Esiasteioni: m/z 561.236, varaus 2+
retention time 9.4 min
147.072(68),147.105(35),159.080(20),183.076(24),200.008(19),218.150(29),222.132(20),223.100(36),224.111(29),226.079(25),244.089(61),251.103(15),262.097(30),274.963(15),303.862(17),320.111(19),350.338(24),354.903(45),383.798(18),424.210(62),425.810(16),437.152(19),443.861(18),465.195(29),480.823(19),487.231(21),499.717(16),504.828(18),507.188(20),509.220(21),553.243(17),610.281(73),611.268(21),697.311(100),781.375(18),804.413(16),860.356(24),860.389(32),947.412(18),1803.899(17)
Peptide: SSSYSGEYGGK [0.99]
Modifications: none
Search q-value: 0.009
Neutral mass: 1120.457 Da
Peak labels: y4 at 424.210, y5 at 553.243, y6 at 610.281, y7 at 697.311, y8 at 860.389, y9 at 947.412, b3 at 262.097, y9-18^2 at 465.195, y10-17^2 at 509.220, b3-18 at 244.089, a2 at 147.072, int SY at 251.103

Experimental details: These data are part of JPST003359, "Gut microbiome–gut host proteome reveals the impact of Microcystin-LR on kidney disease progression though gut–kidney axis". Enzymatic digestion was performed using trypsin.